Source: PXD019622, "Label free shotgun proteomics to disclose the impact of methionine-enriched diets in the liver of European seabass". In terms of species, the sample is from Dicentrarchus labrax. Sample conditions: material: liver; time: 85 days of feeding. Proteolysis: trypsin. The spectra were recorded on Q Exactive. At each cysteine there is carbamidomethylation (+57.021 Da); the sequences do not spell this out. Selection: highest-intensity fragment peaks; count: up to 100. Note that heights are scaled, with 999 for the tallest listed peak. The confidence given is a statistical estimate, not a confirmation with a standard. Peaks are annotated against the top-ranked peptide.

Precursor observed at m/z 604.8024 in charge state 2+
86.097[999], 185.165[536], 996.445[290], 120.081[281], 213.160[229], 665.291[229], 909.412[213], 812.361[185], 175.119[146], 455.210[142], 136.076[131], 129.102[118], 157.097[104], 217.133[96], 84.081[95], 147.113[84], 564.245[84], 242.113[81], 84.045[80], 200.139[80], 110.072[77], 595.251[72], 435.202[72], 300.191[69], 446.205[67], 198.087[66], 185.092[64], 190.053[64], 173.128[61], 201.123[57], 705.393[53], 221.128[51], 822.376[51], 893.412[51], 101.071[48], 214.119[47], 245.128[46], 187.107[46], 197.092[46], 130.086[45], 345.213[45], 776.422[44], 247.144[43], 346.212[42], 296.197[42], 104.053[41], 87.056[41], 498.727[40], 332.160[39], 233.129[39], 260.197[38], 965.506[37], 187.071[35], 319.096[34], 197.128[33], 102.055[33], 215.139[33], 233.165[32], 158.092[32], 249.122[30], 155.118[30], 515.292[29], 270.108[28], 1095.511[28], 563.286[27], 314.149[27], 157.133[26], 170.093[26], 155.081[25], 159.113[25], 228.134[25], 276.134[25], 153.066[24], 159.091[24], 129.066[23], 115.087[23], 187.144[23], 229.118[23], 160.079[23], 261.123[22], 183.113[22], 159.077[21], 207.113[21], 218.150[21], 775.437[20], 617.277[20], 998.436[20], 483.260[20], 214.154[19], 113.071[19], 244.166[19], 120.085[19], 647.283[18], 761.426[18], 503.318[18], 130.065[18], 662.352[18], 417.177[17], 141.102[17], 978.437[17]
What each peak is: y1 +R = 175.119, y3 +ME = 435.202, y4 +E = 564.245, y5 +T = 665.291, y6 +F = 812.361, y7 +P = 909.412, y7 2+ = 455.210, y8 +S = 996.445, y8 2+ = 498.727, y9 +V = 1095.511, b2 +IV = 213.160, b3 +S = 300.191, y1-NH3 = 158.092, y5-H2O = 647.283, y7-H2O 2+ = 446.205, y8-H2O = 978.437, a2 = 185.165, SP-CO internal = 157.097, VS-CO internal = 159.113, SP internal = 185.092, VS internal = 187.107, PF-CO internal = 217.133, FT-CO internal = 221.128, PF internal = 245.128, FT internal = 249.122, SPF-H2O internal = 314.149, SPF internal = 332.160, immonium E-H2O = 84.045, immonium L/I = 86.097, immonium E = 102.055, immonium M = 104.053, immonium F = 120.081
Likeliest peptide: IVSPFTEMER - 0.99
PTMs: none; Elemental formula: C53H85N13O17S; Monoisotopic mass: 1207.5907 Da